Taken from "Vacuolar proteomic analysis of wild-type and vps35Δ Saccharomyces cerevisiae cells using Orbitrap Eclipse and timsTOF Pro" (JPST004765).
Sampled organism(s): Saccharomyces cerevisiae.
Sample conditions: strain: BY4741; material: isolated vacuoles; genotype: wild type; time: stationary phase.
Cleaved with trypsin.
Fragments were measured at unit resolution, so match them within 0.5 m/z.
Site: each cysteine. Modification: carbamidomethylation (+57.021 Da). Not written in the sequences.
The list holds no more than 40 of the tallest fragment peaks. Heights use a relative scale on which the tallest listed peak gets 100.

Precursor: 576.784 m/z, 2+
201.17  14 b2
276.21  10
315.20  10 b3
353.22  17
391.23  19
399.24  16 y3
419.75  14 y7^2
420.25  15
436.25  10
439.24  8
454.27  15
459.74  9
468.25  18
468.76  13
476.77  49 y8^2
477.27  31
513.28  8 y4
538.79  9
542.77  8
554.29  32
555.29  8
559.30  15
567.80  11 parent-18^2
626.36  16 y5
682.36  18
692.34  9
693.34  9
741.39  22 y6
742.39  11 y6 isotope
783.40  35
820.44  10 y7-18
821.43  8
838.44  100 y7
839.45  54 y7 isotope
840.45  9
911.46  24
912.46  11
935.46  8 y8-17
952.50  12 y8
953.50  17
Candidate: SLNPDLNHDK (99%)
Modifications: none; Chemical formula: C48H77N15O18; Matched intensity: 49%; Bonds covered: 6 of 9; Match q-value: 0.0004; From protein: Probable 1,3-beta-glucanosyltransferase GAS3 (GAS3, Q03655); Position in protein: 97-106; Neutral mass: 1151.553 Da; Specificity: one end was not made by the enzyme; Residues the ladder does not order: S1-L2, H8-K10